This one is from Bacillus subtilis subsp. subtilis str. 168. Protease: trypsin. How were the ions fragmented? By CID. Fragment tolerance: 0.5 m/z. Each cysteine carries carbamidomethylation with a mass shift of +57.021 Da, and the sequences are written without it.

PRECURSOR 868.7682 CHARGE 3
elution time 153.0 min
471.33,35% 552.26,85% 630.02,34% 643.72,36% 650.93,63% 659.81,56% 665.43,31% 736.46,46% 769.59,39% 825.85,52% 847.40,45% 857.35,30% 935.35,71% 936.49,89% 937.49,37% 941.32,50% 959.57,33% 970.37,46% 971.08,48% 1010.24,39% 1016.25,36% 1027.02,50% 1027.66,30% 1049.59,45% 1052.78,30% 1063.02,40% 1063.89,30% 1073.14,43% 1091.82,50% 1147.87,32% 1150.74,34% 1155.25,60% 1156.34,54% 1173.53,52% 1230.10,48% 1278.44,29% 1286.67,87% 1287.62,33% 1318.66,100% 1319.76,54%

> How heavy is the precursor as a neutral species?
2603.283 Da, from (m/z − 1.00728) × 3.

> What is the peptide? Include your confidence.
#1 EERMENGIVDLPATLAEALEEFK (prob. 99%)

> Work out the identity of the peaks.
552.26	y4+
665.43	y5+
736.46	y6+
936.49	y8+
1049.59	y9+
1150.74	y10+
1318.66	y12+
659.81	y12++
959.57	b8+
1286.67	b11+
643.72	b11++
935.35	b17++
970.37	b18++
1027.02	b19++
1091.82	b20++
1173.53	b10+ or y21++
937.49	y8+ isotope
1287.62	b11+ isotope
1319.76	y12+ isotope